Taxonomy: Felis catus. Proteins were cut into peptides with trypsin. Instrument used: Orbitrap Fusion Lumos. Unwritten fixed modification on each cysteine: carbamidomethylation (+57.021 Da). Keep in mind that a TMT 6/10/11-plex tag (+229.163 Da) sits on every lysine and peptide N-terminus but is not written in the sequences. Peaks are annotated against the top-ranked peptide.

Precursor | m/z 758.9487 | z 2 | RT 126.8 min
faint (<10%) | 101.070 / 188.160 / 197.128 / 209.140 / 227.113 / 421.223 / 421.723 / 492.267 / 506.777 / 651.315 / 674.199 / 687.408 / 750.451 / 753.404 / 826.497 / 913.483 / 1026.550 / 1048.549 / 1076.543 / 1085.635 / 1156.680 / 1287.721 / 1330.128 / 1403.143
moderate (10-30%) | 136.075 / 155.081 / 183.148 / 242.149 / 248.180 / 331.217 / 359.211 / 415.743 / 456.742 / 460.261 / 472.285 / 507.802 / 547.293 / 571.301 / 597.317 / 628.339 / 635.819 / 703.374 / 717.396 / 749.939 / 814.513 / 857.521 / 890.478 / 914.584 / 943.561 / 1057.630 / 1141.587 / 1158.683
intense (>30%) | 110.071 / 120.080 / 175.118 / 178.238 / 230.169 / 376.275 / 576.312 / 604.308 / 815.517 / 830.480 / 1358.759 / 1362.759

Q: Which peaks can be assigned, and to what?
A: y1 at 175.118, y7 at 687.408, y9 at 857.521, y11 at 1057.630, y12 at 1158.683, b1 at 359.211, b2 at 460.261, b3 at 547.293, b5 at 717.396, b6 at 830.480, b7 at 943.561, b9 at 1085.635, b10 at 1156.680, a1 at 331.217, prec-H2O²⁺ at 749.939, internal AAV at 242.149, intact tag at 230.169

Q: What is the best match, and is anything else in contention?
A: ETSIGILAAAVSR (99%)

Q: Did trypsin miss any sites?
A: Missed cleavages: none.

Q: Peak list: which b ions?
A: b1, b2, b3, b5, b6, b7, b9 and b10.